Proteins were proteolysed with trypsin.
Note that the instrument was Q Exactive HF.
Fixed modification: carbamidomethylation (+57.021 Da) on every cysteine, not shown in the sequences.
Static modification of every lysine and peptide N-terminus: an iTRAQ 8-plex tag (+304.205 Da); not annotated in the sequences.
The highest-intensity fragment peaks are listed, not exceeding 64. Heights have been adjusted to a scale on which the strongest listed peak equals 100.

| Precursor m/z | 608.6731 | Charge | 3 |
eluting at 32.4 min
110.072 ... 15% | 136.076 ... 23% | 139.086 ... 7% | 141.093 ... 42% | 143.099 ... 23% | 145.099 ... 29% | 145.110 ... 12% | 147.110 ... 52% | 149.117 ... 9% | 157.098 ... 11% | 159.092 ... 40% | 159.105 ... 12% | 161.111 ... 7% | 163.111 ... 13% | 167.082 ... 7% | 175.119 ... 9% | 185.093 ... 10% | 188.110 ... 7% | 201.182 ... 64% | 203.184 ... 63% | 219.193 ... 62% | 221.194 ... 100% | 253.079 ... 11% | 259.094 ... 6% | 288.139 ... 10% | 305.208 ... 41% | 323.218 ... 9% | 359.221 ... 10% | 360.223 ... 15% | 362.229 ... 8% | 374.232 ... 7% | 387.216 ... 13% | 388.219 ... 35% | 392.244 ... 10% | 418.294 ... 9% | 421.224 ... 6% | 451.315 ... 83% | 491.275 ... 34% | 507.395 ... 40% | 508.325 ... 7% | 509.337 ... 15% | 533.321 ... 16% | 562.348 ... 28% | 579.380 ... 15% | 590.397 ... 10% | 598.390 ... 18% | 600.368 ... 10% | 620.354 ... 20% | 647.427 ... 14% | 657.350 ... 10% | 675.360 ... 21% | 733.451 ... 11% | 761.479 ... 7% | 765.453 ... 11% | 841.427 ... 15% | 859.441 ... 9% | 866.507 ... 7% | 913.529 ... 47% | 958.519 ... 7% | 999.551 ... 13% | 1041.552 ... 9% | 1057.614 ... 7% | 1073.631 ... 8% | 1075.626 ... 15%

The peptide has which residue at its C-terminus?
That is lysine (K).

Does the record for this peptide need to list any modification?
No, there is none to report.

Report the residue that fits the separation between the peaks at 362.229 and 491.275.
The gap comes to 129.046. The residue that fits is glutamate (E), residue mass 129.043.

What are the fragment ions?
451.32: y1+ +K, 579.38: y2+ +Q, 765.45: y3+ +W, 866.51: y4+ +T, 362.23: b1+ +G, 491.28: b2+ +E, 675.36: b4+ +PS, 859.44: b6+ +PS, 958.52: b7+ +V, 562.35: y2-NH3+, 657.35: b4-H2O+, 841.43: b6-H2O+, 1041.55: b8-H2O+, 159.09: immonium W

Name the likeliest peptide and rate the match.
1. GEPSPSVTWQK - 99%

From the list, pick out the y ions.
y1, y2, y3 and y4.

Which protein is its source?
Putative basement membrane-specific heparan sulfate proteoglycan core protein isoform X11 (C7M84_005268, A0A3R7SUV3), residues 1114 to 1124.

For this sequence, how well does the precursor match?
The error is -3.5 ppm relative to the theoretical m/z of 608.6752.

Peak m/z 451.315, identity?
The annotation at m/z 451.315 is y1+, which stands for the last residue (K), charge 1+.